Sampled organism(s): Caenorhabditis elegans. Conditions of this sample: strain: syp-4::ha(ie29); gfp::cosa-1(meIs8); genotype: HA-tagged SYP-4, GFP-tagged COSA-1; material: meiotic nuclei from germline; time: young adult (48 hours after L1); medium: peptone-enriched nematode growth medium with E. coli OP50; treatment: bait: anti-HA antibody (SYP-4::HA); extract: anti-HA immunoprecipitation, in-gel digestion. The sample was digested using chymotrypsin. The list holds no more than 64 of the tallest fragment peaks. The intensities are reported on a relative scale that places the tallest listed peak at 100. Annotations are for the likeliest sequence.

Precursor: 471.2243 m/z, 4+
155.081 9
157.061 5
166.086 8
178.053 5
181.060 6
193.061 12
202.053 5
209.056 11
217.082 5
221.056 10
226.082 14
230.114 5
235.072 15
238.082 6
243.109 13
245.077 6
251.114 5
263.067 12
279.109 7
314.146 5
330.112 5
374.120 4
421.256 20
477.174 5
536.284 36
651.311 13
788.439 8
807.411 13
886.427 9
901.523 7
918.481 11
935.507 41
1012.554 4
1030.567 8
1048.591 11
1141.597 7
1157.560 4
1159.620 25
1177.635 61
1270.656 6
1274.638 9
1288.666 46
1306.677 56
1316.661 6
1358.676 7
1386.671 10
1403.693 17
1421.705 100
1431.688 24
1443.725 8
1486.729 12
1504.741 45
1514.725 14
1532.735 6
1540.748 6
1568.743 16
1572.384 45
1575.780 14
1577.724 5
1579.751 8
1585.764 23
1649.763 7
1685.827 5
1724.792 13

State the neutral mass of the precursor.
(m/z − 1.00728) × 4 = 1880.868 Da.

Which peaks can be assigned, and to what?
y1	166.09
int(DE-28)	217.08
b2-17	226.08
b2	243.11
int(DE)	245.08
b3	314.15
int(DEE)	374.12
y3	421.26
y4	536.28
y5	651.31
y6	807.41
y7-17	918.48
y7	935.51
y8	1048.59
y9-18	1159.62
y9	1177.64
y10-18	1288.67
y10	1306.68
y11-18	1403.69
y11	1421.71
y12-64	1504.74
y12	1568.74
y13-64	1575.78

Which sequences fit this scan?
NQAM(+15.99)DEEIKRDDRVF, probability 0.99

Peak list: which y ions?
y1, y3, y4, y5, y6, y7, y8, y9, y10, y11 and y12.